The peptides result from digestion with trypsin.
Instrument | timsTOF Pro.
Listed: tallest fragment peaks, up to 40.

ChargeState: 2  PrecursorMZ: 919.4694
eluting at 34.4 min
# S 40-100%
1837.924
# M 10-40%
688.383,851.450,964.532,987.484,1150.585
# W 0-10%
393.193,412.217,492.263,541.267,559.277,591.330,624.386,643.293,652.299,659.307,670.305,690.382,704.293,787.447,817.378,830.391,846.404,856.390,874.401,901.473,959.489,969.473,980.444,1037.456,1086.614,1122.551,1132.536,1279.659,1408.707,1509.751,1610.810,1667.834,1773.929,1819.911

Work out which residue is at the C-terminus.
Residue: arginine (R).

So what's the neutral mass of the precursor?
Multiplying (m/z − 1.00728) by 2 gives a neutral mass of 1836.924 Da.

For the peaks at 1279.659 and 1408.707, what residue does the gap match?
Measured gap 129.048 versus residue mass 129.043: a match to glutamate (E).

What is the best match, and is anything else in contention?
GLGTTEEWIYPVVM(ox)AR (prob. 99%)

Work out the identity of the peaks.
393.193 y3; 412.217 b5-18; 492.263 y4; 541.267 b6-18; 559.277 b6; 591.330 y5; 624.386 y6-64; 670.305 b7-18; 688.383 y6; 787.447 y7-64; 846.404 a8; 851.450 y7; 856.390 b8-18; 874.401 b8; 959.489 a9; 964.532 y8; 969.473 b9-18; 987.484 b9; 1086.614 y9-64; 1132.536 b10-18; 1279.659 y10; 1408.707 y11; 1509.751 y12; 1610.810 y13; 1667.834 y14; 1837.924 precursor

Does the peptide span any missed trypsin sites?
None present.

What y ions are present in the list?
y3, y4, y5, y6, y7, y8, y10, y11, y12, y13 and y14.

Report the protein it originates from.
Annexin (L916_18108, W2I5D1), residues 210 to 225 (not unique: other genes encoding it, 5).

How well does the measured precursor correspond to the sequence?
Expected m/z 919.4613; deviation +8.8 ppm.